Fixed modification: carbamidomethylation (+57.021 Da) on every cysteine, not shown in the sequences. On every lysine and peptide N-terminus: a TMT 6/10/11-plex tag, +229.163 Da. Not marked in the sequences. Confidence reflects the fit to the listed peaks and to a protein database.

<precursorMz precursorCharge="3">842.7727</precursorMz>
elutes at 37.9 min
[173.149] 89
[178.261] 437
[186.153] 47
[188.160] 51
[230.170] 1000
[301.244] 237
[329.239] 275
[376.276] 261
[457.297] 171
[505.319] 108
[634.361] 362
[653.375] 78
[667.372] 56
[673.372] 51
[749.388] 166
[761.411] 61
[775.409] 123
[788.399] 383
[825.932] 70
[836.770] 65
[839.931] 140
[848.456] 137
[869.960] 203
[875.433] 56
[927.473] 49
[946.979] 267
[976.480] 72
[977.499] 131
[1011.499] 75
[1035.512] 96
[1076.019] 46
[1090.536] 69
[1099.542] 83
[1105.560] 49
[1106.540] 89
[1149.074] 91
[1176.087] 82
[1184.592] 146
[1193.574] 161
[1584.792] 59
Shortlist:
1. VQSEDSTKSEEVDEEK, probability 0.99
Chemical formula: C97[13C]12H179N22[15N]3O42; Calculated monoisotopic mass: 2525.2953 Da; Precursor mass error: +0.4 ppm; Share of listed intensity explained: 80%; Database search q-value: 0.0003; Order not fixed by the main ion series: S3-E4
Fragment assignments:
230.170 → intact tag
301.244 → a1
329.239 → b1
376.276 → y1
457.297 → b2
505.319 → y2
634.361 → y3
667.372 → b8(2+)
673.372 → b4
749.388 → y4
775.409 → b10(2+)
788.399 → b5
836.770 → parent-H2O(3+)
839.931 → b11(2+)
848.456 → y5
869.960 → y11(2+)
875.433 → b6
927.473 → y12(2+)
946.979 → b13(2+)
976.480 → b7
977.499 → y6
1011.499 → b14(2+)
1035.512 → y14(2+)
1076.019 → b15(2+)
1090.536 → y15-H2O(2+)
1099.542 → y15(2+)
1106.540 → y7
1193.574 → y8

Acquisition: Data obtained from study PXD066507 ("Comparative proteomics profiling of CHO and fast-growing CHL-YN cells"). The sample under study is from Cricetulus griseus. The sample: tmt channels: CHO-K1-IgG cells, CHL-YN-IgG cells, lung tissue (triplicates); fraction: 23. enzyme=trypsin. Instrument and fragmentation method: Orbitrap Fusion Lumos, HCD.